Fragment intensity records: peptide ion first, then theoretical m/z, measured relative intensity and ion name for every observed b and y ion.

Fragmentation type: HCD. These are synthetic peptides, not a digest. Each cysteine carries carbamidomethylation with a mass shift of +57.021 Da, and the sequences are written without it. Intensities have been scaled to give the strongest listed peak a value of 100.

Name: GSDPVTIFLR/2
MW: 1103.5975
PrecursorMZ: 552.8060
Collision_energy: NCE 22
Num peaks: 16
145.061 3 b2
175.119 2 y1
260.088 7 b3
288.203 2 y2
357.140 4 b4
423.266 100 y7++
435.271 13 y3
456.209 7 b5
480.779 30 y8++
548.355 8 y4
557.257 4 b6
649.403 20 y5
670.341 5 b7
748.472 6 y6
845.524 25 y7
960.551 4 y8

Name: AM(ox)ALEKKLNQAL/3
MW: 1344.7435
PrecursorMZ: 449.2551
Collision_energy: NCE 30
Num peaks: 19
132.102 100 y1
203.139 32 y2
219.080 77 b2
290.117 57 b3
331.198 2 y3
403.201 19 b4
407.761 9 y7++
451.262 3 b8++
472.282 3 y8++
508.284 8 b9++
528.824 6 y9++
532.244 4 b5
558.325 13 y5
564.343 38 y10++
572.313 15 b10++
607.832 7 b11++
637.860 18 y11++
814.515 6 y7
943.557 7 y8

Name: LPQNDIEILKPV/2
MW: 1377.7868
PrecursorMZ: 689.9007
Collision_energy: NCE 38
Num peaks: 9
211.144 4 b2
215.139 100 y2
339.203 2 b3
343.234 8 y3
453.246 2 b4
568.273 20 b5
681.357 4 b6
810.399 18 b7
923.483 6 b8

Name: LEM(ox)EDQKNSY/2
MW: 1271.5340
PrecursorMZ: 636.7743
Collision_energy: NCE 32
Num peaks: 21
182.081 61 y1
243.134 100 b2
269.113 64 y2
383.156 10 y3
390.169 31 b3
502.721 4 b8++
511.251 47 y4
515.711 9 y8++
519.212 10 b4
546.237 10 b9++
580.232 10 y9++
634.239 19 b5
639.310 29 y5
754.337 32 y6
762.297 30 b6
883.379 34 y7
890.392 6 b7
1004.435 14 b8
1030.415 44 y8
1091.467 6 b9
1159.457 10 y9

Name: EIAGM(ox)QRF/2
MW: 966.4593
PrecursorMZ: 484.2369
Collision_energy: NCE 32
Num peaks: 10
166.086 27 y1
243.134 14 b2
299.144 7 y4++
322.187 6 y2
327.655 9 y5++
363.174 8 y6++
450.246 27 y3
597.281 21 y4
654.303 63 y5
725.340 100 y6

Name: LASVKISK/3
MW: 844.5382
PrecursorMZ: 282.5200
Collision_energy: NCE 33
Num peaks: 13
147.113 34 y1
185.128 8 b2
234.145 100 y2
238.166 2 y4++
272.160 3 b3
287.700 5 y5++
331.216 13 y6++
347.229 55 y3
366.734 3 y7++
475.324 53 y4
499.324 6 b5
574.392 15 y5
661.424 14 y6

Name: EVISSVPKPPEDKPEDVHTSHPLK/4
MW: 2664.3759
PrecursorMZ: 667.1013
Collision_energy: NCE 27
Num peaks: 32
147.113 4 y1
229.118 40 b2
342.202 6 b3
357.250 8 y3
410.227 2 y7++
429.234 2 b4
459.761 20 y8++
463.249 2 y12+++
501.591 2 y13+++
576.957 2 y15+++
581.341 1 y5
581.796 8 y10++
609.307 30 y16+++
630.323 12 y11++
652.006 3 y17+++
682.388 6 y6
684.357 58 y18+++
694.370 6 y12++
717.380 14 y19+++
746.390 30 y20+++
751.884 3 y13++
770.385 4 b21+++
775.401 100 y21+++
813.096 69 y22+++
819.447 2 y7
840.431 2 b23+++
864.931 5 y15++
874.441 4 b16++
913.458 35 y16++
918.516 1 y8
1026.031 9 y18++
1259.638 2 y11

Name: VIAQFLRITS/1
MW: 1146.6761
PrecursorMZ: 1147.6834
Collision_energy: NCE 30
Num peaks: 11
213.160 36 b2
284.197 16 b3
412.255 48 b4
476.283 20 y4
559.324 66 b5
589.367 19 y5
672.408 29 b6
736.435 21 y6
828.509 100 b7
941.593 20 b8
1042.641 64 b9

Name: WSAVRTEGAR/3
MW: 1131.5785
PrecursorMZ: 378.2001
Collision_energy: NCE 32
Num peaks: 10
175.119 20 y1
246.156 1 y2
303.178 15 y3
345.188 6 y6++
394.722 16 y7++
430.241 29 y8++
432.220 6 y4
473.757 100 y9++
533.268 17 y5
701.373 3 b6

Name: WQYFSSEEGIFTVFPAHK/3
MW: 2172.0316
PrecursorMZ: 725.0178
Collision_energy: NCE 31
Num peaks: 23
147.113 10 y1
284.172 22 y2
315.145 51 b2
355.209 6 y3
400.227 3 y7++
452.262 93 y4
473.761 15 y8++
478.208 16 b3
599.330 79 y5
625.277 7 b4
698.398 43 y6
712.309 3 b5
774.888 7 y14++
799.446 66 y7
848.422 5 y15++
929.954 8 y16++
946.515 100 y8
1059.599 6 y9
1114.448 16 b9
1116.620 18 y10
1245.663 7 y11
1461.737 2 y13
1548.769 3 y14

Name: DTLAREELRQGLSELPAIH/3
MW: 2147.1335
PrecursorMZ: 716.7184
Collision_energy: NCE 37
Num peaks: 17
156.077 100 y1
217.082 3 b2
269.161 11 y2
330.166 2 b3
340.198 1 y3
437.251 5 y4
542.791 1 b9++
557.304 1 b5
667.383 2 y12++
691.873 1 b12++
735.389 2 b13++
799.910 28 b14++
815.389 4 b7
856.452 14 b15++
904.979 7 b16++
940.497 36 b17++
997.039 10 b18++